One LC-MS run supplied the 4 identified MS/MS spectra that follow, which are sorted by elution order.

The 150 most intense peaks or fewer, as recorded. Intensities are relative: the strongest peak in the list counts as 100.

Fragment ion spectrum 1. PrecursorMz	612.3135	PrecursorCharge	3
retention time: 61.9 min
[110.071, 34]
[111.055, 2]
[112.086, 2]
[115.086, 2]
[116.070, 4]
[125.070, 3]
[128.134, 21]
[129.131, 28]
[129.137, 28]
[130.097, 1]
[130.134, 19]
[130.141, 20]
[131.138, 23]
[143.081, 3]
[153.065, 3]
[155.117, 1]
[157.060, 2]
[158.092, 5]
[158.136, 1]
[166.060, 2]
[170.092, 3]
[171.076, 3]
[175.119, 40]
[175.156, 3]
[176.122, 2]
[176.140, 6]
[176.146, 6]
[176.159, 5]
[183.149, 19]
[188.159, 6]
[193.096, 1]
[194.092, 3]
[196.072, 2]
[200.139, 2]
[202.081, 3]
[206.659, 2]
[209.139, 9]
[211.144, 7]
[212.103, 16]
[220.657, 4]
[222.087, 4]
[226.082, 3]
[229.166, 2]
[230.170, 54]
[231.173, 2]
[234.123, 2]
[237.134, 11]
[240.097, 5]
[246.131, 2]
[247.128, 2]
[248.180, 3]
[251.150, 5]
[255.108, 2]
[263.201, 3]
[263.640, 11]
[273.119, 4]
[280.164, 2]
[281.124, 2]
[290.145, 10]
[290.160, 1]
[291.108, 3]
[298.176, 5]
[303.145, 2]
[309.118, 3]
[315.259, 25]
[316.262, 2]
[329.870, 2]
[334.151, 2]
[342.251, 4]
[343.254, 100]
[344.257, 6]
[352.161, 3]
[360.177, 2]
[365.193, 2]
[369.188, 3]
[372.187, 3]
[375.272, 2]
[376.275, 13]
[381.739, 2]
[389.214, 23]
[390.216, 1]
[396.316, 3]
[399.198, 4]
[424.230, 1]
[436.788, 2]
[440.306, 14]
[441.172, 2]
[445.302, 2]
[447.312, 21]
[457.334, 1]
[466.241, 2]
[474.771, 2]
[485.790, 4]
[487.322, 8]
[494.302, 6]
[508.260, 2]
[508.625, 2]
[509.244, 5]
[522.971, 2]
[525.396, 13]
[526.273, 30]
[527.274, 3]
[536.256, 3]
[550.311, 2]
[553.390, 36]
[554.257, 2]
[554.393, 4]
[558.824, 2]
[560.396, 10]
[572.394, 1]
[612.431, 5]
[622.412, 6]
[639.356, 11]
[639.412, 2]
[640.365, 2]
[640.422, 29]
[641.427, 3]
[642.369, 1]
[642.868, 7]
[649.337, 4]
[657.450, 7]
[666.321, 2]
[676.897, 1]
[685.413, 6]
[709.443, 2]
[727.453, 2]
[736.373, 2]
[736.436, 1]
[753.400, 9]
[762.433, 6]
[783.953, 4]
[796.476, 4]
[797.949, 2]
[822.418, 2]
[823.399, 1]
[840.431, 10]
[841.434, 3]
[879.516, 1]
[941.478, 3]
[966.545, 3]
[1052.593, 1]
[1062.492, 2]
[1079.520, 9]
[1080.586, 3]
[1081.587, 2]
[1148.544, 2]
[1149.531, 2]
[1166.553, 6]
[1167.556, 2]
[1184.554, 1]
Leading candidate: [TMT6plex]-LPISSS[Phospho]TSNLHVDR
Estimated confidence: 90%
Alternative assignments: none
Peak assignments: {"175.119": "y1", "290.145": "y2", "389.214": "y3", "526.273": "y4", "263.640": "y4++", "639.356": "y5", "753.400": "y6", "840.431": "y7", "941.478": "y8", "343.254": "b1", "440.306": "b2", "553.390": "b3", "640.422": "b4", "727.453": "b5", "158.092": "y1-NH3", "273.119": "y2-NH3", "372.187": "y3-NH3", "508.260": "y4-H2O", "509.244": "y4-NH3", "736.373": "y6-NH3", "822.418": "y7-H2O", "823.399": "y7-NH3", "1184.554": "y11-H3PO4", "622.412": "b4-H2O", "709.443": "b5-H2O", "796.476": "b6-H3PO4", "315.259": "a1", "525.396": "a3", "612.431": "a4", "183.149": "internal PI-CO", "202.081": "internal SN", "209.139": "internal HV-CO", "211.144": "internal PI", "237.134": "internal HV", "251.150": "internal LH", "280.164": "internal PIS-H2O", "298.176": "internal PIS", "352.161": "internal HVD", "365.193": "internal NLH", "110.071": "immonium H", "112.086": "immonium R-NH3", "230.170": "cleaved tag", "128.134": "tag reporter", "129.131": "tag reporter", "129.137": "tag reporter", "130.134": "tag reporter", "130.141": "tag reporter", "131.138": "tag reporter", "176.122": "y1 isotope", "231.173": "cleaved tag isotope", "316.262": "a1 isotope", "344.257": "b1 isotope", "390.216": "y3 isotope", "527.274": "y4 isotope", "554.393": "b3 isotope", "640.365": "y5 isotope", "641.427": "b4 isotope", "841.434": "y7 isotope"}

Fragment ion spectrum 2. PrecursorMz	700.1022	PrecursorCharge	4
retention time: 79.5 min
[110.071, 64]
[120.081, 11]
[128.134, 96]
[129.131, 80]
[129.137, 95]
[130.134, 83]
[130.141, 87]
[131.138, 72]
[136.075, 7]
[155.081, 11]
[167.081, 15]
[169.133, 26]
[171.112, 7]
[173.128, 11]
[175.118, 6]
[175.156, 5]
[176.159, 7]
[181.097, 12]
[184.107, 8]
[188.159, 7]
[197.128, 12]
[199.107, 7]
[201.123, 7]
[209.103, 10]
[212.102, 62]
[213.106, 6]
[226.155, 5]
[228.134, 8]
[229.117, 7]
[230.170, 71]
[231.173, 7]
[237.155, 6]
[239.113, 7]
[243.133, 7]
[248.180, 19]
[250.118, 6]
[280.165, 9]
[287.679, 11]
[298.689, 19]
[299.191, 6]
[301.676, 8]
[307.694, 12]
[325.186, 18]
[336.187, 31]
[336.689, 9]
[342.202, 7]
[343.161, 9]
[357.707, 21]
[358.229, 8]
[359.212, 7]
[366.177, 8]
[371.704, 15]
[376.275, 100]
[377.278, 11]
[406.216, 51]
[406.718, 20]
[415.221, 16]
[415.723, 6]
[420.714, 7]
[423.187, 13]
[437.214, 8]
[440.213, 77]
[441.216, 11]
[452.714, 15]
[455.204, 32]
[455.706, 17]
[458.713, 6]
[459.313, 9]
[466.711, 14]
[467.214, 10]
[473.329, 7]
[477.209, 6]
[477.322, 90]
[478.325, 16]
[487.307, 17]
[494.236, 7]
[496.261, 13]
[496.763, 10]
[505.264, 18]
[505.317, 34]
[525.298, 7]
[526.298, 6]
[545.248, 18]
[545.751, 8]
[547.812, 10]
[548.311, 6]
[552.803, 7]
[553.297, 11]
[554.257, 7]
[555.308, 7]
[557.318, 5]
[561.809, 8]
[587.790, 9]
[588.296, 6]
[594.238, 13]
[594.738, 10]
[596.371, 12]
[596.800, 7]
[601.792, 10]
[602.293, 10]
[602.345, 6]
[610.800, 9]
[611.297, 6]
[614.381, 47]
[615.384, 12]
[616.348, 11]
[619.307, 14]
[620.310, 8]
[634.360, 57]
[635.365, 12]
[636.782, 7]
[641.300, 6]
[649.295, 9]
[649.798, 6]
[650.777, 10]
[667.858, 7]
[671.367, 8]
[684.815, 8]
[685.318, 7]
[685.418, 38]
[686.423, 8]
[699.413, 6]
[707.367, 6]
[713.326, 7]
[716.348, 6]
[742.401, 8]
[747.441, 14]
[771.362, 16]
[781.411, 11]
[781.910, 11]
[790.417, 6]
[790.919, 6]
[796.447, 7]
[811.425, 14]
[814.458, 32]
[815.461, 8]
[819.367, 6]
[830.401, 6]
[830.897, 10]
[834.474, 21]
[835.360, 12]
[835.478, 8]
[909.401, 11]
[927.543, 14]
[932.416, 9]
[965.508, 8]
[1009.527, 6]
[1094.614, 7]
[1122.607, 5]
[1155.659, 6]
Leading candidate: [TMT6plex]-SRES[Phospho]AS[Phospho]PTIPNLDLLEAHTK[TMT6plex]
Estimated confidence: 95%
Alternative assignments: none
Peak assignments: {"376.275": "y1", "477.322": "y2", "614.381": "y3", "307.694": "y3++", "685.418": "y4", "814.458": "y5", "927.543": "y6", "1155.659": "y8", "237.155": "b2++", "602.345": "b3", "301.676": "b3++", "459.313": "y2-H2O", "596.371": "y3-H2O", "298.689": "y3-H2O++", "796.447": "y5-H2O", "671.367": "b4-H3PO4", "336.187": "b4-H3PO4++", "742.401": "b5-H3PO4", "371.704": "b5-H3PO4++", "909.401": "b6-H3PO4", "455.204": "b6-H3PO4++", "554.257": "b8-H3PO4++", "594.238": "b8-H2O++", "610.800": "b9-H3PO4++", "650.777": "b9-H2O++", "716.348": "b11-H3PO4++", "830.401": "b13-H3PO4++", "325.186": "internal IPN", "342.202": "internal LDL", "343.161": "internal NLD", "440.213": "internal PNLD", "553.297": "internal PNLDL", "110.071": "immonium H", "230.170": "cleaved tag", "128.134": "tag reporter", "129.131": "tag reporter", "129.137": "tag reporter", "130.134": "tag reporter", "130.141": "tag reporter", "131.138": "tag reporter", "231.173": "cleaved tag isotope", "299.191": "y3-H2O++ isotope", "336.689": "b4-H3PO4++ isotope", "377.278": "y1 isotope", "441.216": "internal PNLD isotope", "455.706": "b6-H3PO4++ isotope", "478.325": "y2 isotope", "594.738": "b8-H2O++ isotope", "611.297": "b9-H3PO4++ isotope", "615.384": "y3 isotope", "686.423": "y4 isotope", "815.461": "y5 isotope", "830.897": "b13-H3PO4++ isotope"}

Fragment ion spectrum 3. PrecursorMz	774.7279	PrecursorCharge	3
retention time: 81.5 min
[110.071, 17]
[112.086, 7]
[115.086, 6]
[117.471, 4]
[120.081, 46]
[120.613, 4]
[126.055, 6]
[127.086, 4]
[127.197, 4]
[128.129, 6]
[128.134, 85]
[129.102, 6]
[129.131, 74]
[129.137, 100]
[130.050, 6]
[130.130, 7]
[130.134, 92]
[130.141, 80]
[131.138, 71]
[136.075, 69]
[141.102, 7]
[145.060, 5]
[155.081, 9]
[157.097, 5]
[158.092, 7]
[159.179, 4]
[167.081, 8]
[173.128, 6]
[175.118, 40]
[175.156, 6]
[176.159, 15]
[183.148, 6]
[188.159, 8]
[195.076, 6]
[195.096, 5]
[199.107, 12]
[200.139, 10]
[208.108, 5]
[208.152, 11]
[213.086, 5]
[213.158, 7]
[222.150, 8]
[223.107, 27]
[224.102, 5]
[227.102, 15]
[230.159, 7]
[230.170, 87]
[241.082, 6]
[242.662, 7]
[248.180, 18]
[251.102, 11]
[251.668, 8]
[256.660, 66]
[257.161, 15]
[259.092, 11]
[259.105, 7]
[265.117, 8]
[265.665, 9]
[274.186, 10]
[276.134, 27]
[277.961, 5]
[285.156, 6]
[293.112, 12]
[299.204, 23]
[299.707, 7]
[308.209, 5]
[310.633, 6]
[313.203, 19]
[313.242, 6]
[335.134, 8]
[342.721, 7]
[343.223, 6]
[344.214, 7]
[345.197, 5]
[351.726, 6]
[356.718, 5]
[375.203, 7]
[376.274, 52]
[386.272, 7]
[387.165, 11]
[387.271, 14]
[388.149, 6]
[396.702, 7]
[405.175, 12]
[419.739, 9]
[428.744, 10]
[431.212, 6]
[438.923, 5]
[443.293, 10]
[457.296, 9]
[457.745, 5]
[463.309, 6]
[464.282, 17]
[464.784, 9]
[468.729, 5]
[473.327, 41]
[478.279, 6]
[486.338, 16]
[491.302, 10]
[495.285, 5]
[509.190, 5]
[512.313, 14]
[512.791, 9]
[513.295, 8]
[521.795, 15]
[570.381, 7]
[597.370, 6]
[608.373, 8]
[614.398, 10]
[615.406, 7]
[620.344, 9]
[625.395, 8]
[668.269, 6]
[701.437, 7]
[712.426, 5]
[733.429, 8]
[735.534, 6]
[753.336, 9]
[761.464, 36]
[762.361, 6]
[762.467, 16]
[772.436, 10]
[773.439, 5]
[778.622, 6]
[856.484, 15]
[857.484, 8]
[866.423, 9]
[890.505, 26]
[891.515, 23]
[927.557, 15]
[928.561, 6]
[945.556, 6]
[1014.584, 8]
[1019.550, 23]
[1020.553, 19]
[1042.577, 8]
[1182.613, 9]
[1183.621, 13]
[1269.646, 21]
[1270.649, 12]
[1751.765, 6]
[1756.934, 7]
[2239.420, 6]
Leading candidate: [TMT6plex]-RGS[Phospho]ISSGVSYEEFQVLVR
Estimated confidence: 98%
Alternative assignments: none
Peak assignments: {"175.118": "y1", "274.186": "y2", "387.271": "y3", "486.338": "y4", "614.398": "y5", "761.464": "y6", "890.505": "y7", "1019.550": "y8", "1182.613": "y9", "1269.646": "y10", "386.272": "b1", "443.293": "b2", "222.150": "b2++", "158.092": "y1-NH3", "597.370": "y5-NH3", "512.313": "b3-H3PO4", "256.660": "b3-H3PO4++", "625.395": "b4-H3PO4", "313.203": "b4-H3PO4++", "712.426": "b5-H3PO4", "356.718": "b5-H3PO4++", "396.702": "b5-H2O++", "856.484": "b7-H3PO4", "428.744": "b7-H3PO4++", "468.729": "b7-H2O++", "478.279": "b8-H3PO4++", "1042.577": "b9-H3PO4", "521.795": "b9-H3PO4++", "375.203": "internal FQV", "387.165": "internal EFQ-H2O", "405.175": "internal EFQ", "509.190": "internal SYEE", "112.086": "immonium R-NH3", "120.081": "immonium F", "136.075": "immonium Y", "230.170": "cleaved tag", "128.129": "tag reporter", "128.134": "tag reporter", "129.131": "tag reporter", "129.137": "tag reporter", "130.130": "tag reporter", "130.134": "tag reporter", "130.141": "tag reporter", "131.138": "tag reporter", "257.161": "b3-H3PO4++ isotope", "615.406": "y5 isotope", "762.467": "y6 isotope", "857.484": "b7-H3PO4 isotope", "891.515": "y7 isotope", "1020.553": "y8 isotope", "1183.621": "y9 isotope", "1270.649": "y10 isotope"}

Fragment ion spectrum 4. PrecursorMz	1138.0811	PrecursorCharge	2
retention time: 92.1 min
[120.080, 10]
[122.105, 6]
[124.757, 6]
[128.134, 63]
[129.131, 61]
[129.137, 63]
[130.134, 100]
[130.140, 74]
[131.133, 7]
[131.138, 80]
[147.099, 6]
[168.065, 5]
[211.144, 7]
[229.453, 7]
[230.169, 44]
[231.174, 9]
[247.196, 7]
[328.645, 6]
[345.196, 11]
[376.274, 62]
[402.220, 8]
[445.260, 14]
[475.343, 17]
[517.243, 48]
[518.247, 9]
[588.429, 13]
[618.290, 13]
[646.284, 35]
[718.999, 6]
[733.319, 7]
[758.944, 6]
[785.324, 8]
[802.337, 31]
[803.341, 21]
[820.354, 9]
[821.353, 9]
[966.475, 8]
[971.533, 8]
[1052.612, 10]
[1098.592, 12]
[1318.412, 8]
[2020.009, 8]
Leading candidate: [TMT6plex]-DGDESS[Phospho]PILTSFELVK[TMT6plex]
Estimated confidence: 85%
Alternative assignments: [TMT6plex]-DGDESSPILTS[Phospho]FELVK[TMT6plex], probability 5%; [TMT6plex]-DGDESSPILT[Phospho]SFELVK[TMT6plex], probability 5%
Peak assignments, taking the likeliest candidate: {"376.274": "y1", "475.343": "y2", "588.429": "y3", "1052.612": "y7", "345.196": "b1", "402.220": "b2", "517.243": "b3", "646.284": "b4", "733.319": "b5", "802.337": "b6-H3PO4", "618.290": "a4", "211.144": "internal PI", "120.080": "immonium F", "230.169": "cleaved tag", "128.134": "tag reporter", "129.131": "tag reporter", "129.137": "tag reporter", "130.134": "tag reporter", "130.140": "tag reporter", "131.133": "tag reporter", "131.138": "tag reporter", "231.174": "cleaved tag isotope", "518.247": "b3 isotope", "803.341": "b6-H3PO4 isotope"}

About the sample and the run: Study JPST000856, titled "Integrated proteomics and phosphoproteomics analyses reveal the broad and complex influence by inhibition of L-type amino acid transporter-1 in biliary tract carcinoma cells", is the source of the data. The sample is from Homo sapiens. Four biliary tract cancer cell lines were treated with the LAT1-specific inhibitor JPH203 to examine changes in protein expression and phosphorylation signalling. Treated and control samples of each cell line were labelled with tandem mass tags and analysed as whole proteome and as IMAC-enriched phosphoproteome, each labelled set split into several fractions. Experimental condition: strain: KKU-100; material: biliary tract cancer cells; extract: IMAC phosphopeptide enrichment. Proteins were cut into peptides with trypsin. For these measurements the instrument was Q Exactive.